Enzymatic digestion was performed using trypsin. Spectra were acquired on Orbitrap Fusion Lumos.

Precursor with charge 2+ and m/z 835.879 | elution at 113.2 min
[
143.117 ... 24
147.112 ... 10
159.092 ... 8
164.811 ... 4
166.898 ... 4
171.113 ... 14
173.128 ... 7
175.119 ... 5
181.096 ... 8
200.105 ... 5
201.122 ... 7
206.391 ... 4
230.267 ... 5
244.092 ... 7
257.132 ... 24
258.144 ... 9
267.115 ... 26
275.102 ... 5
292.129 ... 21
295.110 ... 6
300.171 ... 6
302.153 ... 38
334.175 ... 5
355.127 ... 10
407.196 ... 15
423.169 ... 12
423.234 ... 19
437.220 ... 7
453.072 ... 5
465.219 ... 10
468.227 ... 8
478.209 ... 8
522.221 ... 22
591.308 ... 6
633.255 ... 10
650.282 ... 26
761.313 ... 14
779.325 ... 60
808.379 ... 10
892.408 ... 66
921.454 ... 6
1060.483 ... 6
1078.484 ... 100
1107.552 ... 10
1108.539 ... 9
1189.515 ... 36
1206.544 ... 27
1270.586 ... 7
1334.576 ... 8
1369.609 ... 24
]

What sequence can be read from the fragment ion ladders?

Taking the precursor at m/z 835.879 with its charge of 2+, we get a neutral mass of 1669.743 Da.

y ions in order from the C-terminus, measured from water plus a proton (19.018):
y1 147.112: +128.094 = K
y3 407.196: +260.084 = a gap consistent with E + M
y4 522.221: +115.025 = D
y5 650.282: +128.061 = Q
y6 779.325: +129.043 = E
y7 892.408: +113.083 = L/I
y8 1078.484: +186.076 = W
y9 1206.544: +128.060 = Q
y10 1369.609: +163.065 = Y
Step from the final y ion to the whole peptide (MH+): 301.14 = a gap of unknown composition

Reading the b ions from the N-terminus, with a proton (1.007) as the start:
b2 171.113: +170.106 = a gap consistent with A + V, or G + L/I
b3 302.153: +131.040 = M
b4 465.219: +163.066 = Y

Partial sequence: (170.106 Da)MYQWLEQD(260.084 Da)K. Read L as L or I.

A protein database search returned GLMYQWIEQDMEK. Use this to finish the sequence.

GL accounts for the 170.106 gap (calc. 170.106).
ME accounts for the 260.084 gap (calc. 260.083).
Whole peptide: calculated 1669.748 Da, measured 1669.743.

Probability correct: 99%
Ion assignments: 143.117 (a2), 147.112 (y1), 159.092 (W immonium), 171.113 (b2), 244.092 (int QD), 258.144 (y2-H2O), 267.115 (int MY-CO), 292.129 (int YQ), 295.110 (int MY), 300.171 (int WI), 302.153 (b3), 407.196 (y3), 423.169 (int MYQ), 437.220 (a4), 465.219 (b4), 478.209 (int YQW), 522.221 (y4), 633.255 (y5-NH3), 650.282 (y5), 761.313 (y6-H2O), 779.325 (y6), 892.408 (y7), 1060.483 (y8-H2O), 1078.484 (y8), 1189.515 (y9-NH3), 1206.544 (y9), 1369.609 (y10)